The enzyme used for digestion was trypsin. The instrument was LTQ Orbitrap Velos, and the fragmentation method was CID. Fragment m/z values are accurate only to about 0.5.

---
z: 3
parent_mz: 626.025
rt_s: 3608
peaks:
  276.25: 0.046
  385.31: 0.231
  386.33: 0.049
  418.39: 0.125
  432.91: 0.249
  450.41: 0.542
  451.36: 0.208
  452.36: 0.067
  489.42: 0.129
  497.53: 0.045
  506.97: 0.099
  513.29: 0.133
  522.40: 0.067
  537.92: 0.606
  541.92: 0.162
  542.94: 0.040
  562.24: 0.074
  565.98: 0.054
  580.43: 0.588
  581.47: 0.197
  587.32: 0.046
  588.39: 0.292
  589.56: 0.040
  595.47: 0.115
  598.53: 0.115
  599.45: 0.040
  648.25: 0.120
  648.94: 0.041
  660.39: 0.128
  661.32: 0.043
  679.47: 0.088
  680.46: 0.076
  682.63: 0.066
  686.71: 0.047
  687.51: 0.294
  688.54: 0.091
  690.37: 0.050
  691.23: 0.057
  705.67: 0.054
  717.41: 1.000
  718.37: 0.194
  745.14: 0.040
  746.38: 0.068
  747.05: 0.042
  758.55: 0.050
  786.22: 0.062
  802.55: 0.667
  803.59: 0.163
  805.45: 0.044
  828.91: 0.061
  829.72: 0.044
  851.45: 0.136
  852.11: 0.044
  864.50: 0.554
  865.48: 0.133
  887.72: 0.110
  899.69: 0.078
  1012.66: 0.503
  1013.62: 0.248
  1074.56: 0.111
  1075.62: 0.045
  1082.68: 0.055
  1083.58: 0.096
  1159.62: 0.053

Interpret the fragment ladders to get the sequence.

The neutral mass is 1875.053 Da for the 3+ precursor at m/z 626.025.

The y-ion series, read from the C-terminus, with a start of 19.018 (water plus a proton):
y ion 385.31: +366.29 = a gap that this step does not resolve
y ion 513.29: +127.98 = Q
y ion 660.39: +147.10 = a mass that would fit F, or M(+15.99)
y ion 717.41: +57.02 = G
y ion 864.50: +147.09 = F
y ion 1074.56: +210.06 = maybe L/I + P; order not shown
Subtract the last y ion from the whole peptide (MH+): 801.50 = a gap that this step does not resolve

b-ion ladder, read starting at the N-terminus, from a single proton (1.007):
b1 418.39: +417.38 = L/I with the terminal +304.21
b3 588.39: +170.00 = maybe A + V, or G + L/I; order not shown
b4 687.51: +99.12 = V
b5 802.55: +115.04 = D
b6 899.69: +97.14 = P
b7 1012.66: +112.97 = L/I
b8 1159.62: +146.96 = F

Together the steps give (itraq8)-L[170.00]VDPLFG[147.10]Q[366.29], with each open stretch written as its mass. Read L as L or I.

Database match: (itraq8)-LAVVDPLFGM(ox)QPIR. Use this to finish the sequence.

AV accounts for the 170.00 gap (calc. 170.106).
M(ox) accounts for the 147.10 gap (calc. 147.035).
PIR accounts for the 366.29 gap (calc. 366.238).
Peptide mass: 1875.059 Da (calculated).

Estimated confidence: near certain, 99%
Assigned peaks:
385.31 y3
513.29 y4
660.39 y5
717.41 y6
864.50 y7
432.91 y7++
1074.56 y9
537.92 y9++
595.47 y10++
418.39 b1
588.39 b3
687.51 b4
802.55 b5
899.69 b6
450.41 b6++
1012.66 b7
506.97 b7++
1159.62 b8
580.43 b8++
682.63 b10++
746.38 b11++
851.45 b13++
489.42 b2 or y8++
386.33 y3 isotope
589.56 b3 isotope
661.32 y5 isotope
688.54 b4 isotope
718.37 y6 isotope
803.59 b5 isotope
865.48 y7 isotope
1013.62 b7 isotope
1075.62 y9 isotope